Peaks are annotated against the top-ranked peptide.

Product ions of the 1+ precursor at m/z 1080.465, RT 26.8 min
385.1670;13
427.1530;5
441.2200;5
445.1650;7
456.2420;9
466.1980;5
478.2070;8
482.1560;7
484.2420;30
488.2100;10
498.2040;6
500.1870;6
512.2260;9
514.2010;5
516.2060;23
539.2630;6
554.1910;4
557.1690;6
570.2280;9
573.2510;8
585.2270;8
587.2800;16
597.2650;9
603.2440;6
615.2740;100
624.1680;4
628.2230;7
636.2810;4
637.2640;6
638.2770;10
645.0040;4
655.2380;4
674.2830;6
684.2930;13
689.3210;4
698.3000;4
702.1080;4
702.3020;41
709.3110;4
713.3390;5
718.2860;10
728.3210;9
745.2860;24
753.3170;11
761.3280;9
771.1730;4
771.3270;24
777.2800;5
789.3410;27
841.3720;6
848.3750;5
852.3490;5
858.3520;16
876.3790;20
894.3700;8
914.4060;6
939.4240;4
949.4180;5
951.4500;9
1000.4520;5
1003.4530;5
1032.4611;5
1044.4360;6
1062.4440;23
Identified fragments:
385.1670 internal PSEA
445.1650 b4+
466.1980 y4+
484.2420 internal PSEAV
488.2100 a5+
498.2040 b5-H2O+
516.2060 b5+
587.2800 a6+
597.2650 b6-H2O+
615.2740 b6+
636.2810 y6+
684.2930 b7-H2O+
702.3020 b7+
771.3270 b8-H2O+
789.3410 b8+
848.3750 a9+
852.3490 y8+
858.3520 b9-H2O+
876.3790 b9+
949.4180 y9+
1062.4440 p-H2O+
Best candidate: MPSEAVSSSW 99%
Mods: none; Formula: C46H69N11O17S; Matched intensity: 58%; Bond coverage: 8 of 9; Organism: Homo sapiens; Measured neutral mass: 1079.458 Da; Order not fixed by the main ion series: S3-E4

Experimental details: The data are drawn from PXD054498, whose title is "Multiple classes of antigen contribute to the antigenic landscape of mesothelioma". Sample organism: Homo sapiens. The sample: material: pleural effusion cells; clinical group: epithelioid malignant pleural mesothelioma; extract: HLA class I peptides (W6/32 immunoprecipitation). No enzymatic digestion preceded the measurement of these peptides. Measurements were performed with Bruker Daltonics timsTOF series as the instrument.